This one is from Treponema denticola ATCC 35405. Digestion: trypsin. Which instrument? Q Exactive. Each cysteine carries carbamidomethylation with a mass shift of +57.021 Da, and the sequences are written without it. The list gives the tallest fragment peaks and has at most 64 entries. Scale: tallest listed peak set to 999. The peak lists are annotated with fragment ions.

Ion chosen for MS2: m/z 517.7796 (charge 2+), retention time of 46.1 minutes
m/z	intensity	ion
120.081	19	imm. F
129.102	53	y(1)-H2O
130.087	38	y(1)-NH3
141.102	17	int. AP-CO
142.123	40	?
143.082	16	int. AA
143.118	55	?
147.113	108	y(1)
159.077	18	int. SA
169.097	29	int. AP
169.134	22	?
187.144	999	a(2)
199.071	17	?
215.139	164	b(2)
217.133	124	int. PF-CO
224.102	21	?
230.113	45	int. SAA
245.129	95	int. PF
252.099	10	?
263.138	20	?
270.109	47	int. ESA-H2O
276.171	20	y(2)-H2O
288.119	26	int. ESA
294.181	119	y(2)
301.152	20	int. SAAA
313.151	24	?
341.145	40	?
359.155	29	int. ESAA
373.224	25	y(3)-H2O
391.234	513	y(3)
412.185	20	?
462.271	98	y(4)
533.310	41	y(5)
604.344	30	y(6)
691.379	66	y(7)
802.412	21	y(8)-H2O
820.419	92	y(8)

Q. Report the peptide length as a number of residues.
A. Number of residues: 10.

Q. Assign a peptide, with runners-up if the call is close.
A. TLESAAAPFK (very strong, 99%)

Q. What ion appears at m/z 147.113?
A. The ion observed at m/z 147.113 is y(1). It represents the last residue (K), charge 1+.